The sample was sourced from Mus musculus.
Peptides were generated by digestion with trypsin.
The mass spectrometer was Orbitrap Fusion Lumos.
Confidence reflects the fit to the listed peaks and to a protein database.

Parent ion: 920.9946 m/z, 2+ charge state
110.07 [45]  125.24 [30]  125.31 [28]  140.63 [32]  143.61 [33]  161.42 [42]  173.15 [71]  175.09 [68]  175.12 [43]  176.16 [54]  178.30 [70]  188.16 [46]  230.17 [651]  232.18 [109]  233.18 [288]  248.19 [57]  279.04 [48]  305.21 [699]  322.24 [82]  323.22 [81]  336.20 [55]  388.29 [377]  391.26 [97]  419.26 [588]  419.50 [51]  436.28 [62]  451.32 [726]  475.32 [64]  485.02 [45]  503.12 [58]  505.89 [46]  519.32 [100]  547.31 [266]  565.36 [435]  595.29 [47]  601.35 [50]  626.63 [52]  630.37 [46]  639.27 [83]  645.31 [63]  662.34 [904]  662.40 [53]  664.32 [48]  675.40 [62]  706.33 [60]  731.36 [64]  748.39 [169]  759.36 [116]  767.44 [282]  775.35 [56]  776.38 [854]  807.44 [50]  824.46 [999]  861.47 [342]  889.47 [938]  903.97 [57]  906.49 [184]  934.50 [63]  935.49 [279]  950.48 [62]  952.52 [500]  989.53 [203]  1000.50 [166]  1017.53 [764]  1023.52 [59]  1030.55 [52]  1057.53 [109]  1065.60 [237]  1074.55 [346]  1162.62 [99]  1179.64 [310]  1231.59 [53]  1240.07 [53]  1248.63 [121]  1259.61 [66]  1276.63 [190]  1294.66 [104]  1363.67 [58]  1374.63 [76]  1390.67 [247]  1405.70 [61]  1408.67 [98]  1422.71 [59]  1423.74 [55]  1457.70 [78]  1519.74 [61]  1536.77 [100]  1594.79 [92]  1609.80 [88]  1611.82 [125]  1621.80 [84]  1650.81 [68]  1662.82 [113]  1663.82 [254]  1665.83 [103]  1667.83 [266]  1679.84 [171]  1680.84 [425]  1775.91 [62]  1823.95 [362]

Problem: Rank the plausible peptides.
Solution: [TMTpro]-NQDNLQGW[Oxidation]NK[TMTpro]
Probability: 0.90

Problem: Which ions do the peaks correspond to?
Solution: 451.32 [y1] | 565.36 [y2] | 767.44 [y3] | 824.46 [y4] | 952.52 [y5] | 1065.60 [y6] | 1179.64 [y7] | 1294.66 [y8] | 419.26 [b1] | 547.31 [b2] | 662.34 [b3] | 776.38 [b4] | 889.47 [b5] | 1017.53 [b6] | 1074.55 [b7] | 1276.63 [b8] | 1390.67 [b9] | 935.49 [y5-NH3] | 1162.62 [y7-NH3] | 1405.70 [y9-NH3] | 645.31 [b3-NH3] | 759.36 [b4-NH3] | 1000.50 [b6-NH3] | 1057.53 [b7-NH3] | 391.26 [a1] | 519.32 [a2] | 748.39 [a4] | 861.47 [a5] | 989.53 [a6] | 1248.63 [a8] | 305.21 [tag ion]